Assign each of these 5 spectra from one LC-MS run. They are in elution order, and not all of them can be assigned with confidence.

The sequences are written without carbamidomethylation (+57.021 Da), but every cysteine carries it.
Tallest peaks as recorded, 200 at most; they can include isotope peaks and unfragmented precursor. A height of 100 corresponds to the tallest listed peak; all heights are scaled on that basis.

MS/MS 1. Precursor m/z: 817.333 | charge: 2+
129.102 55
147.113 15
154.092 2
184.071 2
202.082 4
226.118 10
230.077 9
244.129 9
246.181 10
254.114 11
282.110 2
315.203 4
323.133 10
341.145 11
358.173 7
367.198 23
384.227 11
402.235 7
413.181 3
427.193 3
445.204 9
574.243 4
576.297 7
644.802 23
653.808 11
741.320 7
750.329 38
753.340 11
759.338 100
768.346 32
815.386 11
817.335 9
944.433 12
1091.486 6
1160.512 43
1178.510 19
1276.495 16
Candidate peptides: {"NDKSEEEQSSSS[Phospho]VK": 0.90, "NDKSEEEQSSS[Phospho]SVK": 0.05}
Chemical formula: C60H101N18O33P
Bonds covered: 7 of 13
Species: Homo sapiens
Observed mass: 1632.651 Da
Ion assignments (best match):
mz,ion
129.102,y1-H2O
147.113,y1
202.082,a2
230.077,b2
246.181,y2
315.203,y3-H3PO4
341.145,b3-NH3
358.173,b3
402.235,y4-H3PO4
413.181,y3
427.193,b4-H2O
445.204,b4
574.243,b5
576.297,y6-H3PO4
653.808,y12-H3PO4 2+
768.346,parent-H3PO4 2+
817.335,parent 2+
1091.486,y10-H3PO4
1178.510,y11-H3PO4
1276.495,y11

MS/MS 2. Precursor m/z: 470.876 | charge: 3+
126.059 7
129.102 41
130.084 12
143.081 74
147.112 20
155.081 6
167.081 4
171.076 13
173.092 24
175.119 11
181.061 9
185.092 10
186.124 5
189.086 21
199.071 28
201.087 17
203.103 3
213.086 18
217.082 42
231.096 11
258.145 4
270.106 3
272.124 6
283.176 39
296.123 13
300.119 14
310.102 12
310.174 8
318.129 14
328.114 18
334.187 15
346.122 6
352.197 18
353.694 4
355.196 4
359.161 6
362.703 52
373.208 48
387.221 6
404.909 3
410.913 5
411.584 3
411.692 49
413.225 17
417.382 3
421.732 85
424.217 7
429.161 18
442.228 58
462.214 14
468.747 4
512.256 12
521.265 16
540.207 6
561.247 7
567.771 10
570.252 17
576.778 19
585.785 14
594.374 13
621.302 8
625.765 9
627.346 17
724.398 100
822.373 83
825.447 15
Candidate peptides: {"AAESETPGKS[Phospho]PEK": 0.99}
Chemical formula: C55H92N15O26P
Bonds covered: 7 of 12
Species: Homo sapiens
Observed mass: 1409.606 Da
Ion assignments:
mz,ion
129.102,y1-H2O
130.084,y1-NH3
143.081,b2
147.112,y1
155.081,int. PG
173.092,int. AE-CO
186.124,int. GK
189.086,int. ES-CO
199.071,int. ES-H2O
201.087,int. AE
203.103,int. ET-CO
213.086,int. ET-H2O
217.082,int. ES
231.096,int. ET
258.145,y2-H2O
272.124,b3
283.176,int. PGK
300.119,int. SET-H2O
318.129,int. SET
328.114,int. ESE-H2O
346.122,int. ESE
355.196,y3-H2O
362.703,y7-H3PO4 2+
373.208,y3
411.692,y7 2+
413.225,y8-H3PO4 2+
442.228,y4-H3PO4
462.214,y8 2+
521.265,y10-H3PO4 2+
540.207,y4
561.247,y10-H2O 2+
570.252,y10 2+
585.785,y11-H3PO4 2+
621.302,y12-H3PO4 2+
625.765,y11-H2O 2+
627.346,y6-H3PO4
724.398,y7-H3PO4
822.373,y7
825.447,y8-H3PO4

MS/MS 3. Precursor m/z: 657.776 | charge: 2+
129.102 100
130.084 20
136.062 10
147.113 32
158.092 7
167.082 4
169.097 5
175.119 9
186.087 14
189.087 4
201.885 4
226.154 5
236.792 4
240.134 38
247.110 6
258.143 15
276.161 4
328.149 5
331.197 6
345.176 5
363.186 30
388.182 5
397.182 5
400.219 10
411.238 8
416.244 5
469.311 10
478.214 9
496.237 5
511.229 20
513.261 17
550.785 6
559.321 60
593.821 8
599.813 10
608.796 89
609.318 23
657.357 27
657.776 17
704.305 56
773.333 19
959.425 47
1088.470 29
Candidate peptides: {"KESVS[Phospho]PEDSEK": 0.98}
Chemical formula: C50H84N13O26P
Bonds covered: 7 of 10
Species: Homo sapiens
Observed mass: 1313.537 Da
Ion assignments:
mz,ion
129.102,y1-H2O
130.084,y1-NH3
147.113,y1
240.134,b2-H2O
258.143,b2
276.161,y2
328.149,b3-NH3
345.176,b3
363.186,y3
478.214,y4
513.261,b5-H3PO4
608.796,parent-H3PO4 2+
657.776,parent 2+
704.305,y6
773.333,y7-H3PO4
959.425,y9-H3PO4
1088.470,y10-H3PO4

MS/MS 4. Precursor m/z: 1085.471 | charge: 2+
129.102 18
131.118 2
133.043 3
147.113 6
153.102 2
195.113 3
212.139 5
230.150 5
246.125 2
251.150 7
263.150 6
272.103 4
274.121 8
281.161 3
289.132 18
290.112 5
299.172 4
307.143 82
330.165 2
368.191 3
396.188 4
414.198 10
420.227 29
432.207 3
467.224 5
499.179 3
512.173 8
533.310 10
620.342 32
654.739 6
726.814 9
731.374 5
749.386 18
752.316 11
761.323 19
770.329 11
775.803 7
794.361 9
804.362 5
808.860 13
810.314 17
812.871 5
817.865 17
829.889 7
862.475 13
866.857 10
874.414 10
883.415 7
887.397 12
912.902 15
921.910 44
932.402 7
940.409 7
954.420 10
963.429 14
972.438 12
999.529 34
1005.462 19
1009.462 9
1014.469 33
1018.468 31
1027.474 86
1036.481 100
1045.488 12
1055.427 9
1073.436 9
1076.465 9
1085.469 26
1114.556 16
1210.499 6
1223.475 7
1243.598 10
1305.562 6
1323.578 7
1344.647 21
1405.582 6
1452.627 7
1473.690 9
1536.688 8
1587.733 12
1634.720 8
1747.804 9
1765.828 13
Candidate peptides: {"KTS[Phospho]DANETEDHLESLICK": 0.98}
Chemical formula: C85H141N24O38PS
Bonds covered: 16 of 17
Species: Homo sapiens
Observed mass: 2168.927 Da
Ion assignments:
mz,ion
129.102,y1-H2O
133.043,imm(C(cam))
147.113,y1
212.139,b2-H2O
230.150,b2
246.125,int. IC-CO
251.150,int. HL
274.121,int. IC
289.132,y2-H2O
299.172,b3-H3PO4
307.143,y2
330.165,int. LES
414.198,b4-H3PO4
420.227,y3
467.224,int. HLES
512.173,b4
533.310,y4
620.342,y5
654.739,b11 2+
726.814,b13-H3PO4 2+
731.374,y6-H2O
749.386,y6
770.329,b14-H3PO4 2+
775.803,b13 2+
794.361,y13 2+
810.314,b14-H2O 2+
829.889,y14 2+
862.475,y7
866.857,b15-H2O 2+
883.415,b16-H3PO4 2+
887.397,y15 2+
921.910,y16-H3PO4 2+
932.402,b16 2+
963.429,b17-H3PO4 2+
972.438,y17-H3PO4 2+
999.529,y8
1036.481,parent-H3PO4 2+
1073.436,b10-H3PO4
1076.465,parent-H2O 2+
1085.469,parent 2+
1114.556,y9
1210.499,b11-H3PO4
1243.598,y10
1323.578,b12-H3PO4
1344.647,y11
1452.627,b13-H3PO4
1473.690,y12
1587.733,y13
1765.828,b16-H3PO4

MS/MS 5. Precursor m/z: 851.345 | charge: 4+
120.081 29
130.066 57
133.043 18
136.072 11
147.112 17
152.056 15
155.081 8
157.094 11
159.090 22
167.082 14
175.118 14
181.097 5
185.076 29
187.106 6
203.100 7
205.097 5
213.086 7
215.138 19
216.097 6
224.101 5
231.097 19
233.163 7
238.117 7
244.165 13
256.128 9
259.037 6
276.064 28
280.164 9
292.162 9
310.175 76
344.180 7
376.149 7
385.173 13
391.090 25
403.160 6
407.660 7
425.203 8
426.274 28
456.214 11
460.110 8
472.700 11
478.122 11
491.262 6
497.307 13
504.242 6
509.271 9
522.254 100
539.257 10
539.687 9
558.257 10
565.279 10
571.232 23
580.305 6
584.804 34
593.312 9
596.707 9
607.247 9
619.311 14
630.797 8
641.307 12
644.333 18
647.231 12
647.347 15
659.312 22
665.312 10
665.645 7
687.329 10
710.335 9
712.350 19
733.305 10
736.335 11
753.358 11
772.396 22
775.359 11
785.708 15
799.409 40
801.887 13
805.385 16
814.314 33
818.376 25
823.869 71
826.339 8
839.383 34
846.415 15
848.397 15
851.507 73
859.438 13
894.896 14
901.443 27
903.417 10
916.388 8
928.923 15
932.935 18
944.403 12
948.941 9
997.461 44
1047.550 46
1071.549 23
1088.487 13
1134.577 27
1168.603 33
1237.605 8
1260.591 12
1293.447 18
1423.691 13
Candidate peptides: {"CDDSPRT[Phospho]PSNTPSAEADWS[Phospho]PGLELHPDYK": 0.70, "CDDS[Phospho]PRTPSNTPSAEADWS[Phospho]PGLELHPDYK": 0.25}
Species: Homo sapiens
Observed mass: 3401.351 Da
Ion assignments (best match):
mz,ion
133.043,a1
147.112,y1
155.081,int. PG
159.090,imm(W)
213.086,int. PD
216.097,int. NT
238.117,int. PSA-H2O
256.128,int. PSA
276.064,b2
292.162,y2-H2O
310.175,y2
376.149,int. PDY
385.173,int. PSAE
391.090,b3
407.660,b7-H3PO4 2+
425.203,y3
460.110,b4-H2O
478.122,b4
504.242,y4-H2O
522.254,y4
539.687,b9-H2O 2+
571.232,int. PSAEAD
584.804,y10 2+
596.707,b10-H2O 2+
607.247,b11-H3PO4 2+
619.311,y11-H3PO4 2+
641.307,y5-H2O
647.231,b11-H2O 2+
647.347,int. PGLELH
659.312,y5
712.350,y12-H3PO4 2+
733.305,int. PRT[Phospho]PSN
772.396,y6
805.385,y14-H3PO4 2+
814.314,b7-H3PO4
901.443,y7
948.941,y17-H3PO4 2+
997.461,y18-H3PO4 2+
1071.549,y9
1168.603,y10
1293.447,b11-H2O
1423.691,y12-H3PO4

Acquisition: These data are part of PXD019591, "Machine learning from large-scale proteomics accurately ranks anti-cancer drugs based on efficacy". The sample originates from Homo sapiens. Experimental condition: material: cancer cell line. The digestion used trypsin. These spectra were measured on Q Exactive Plus.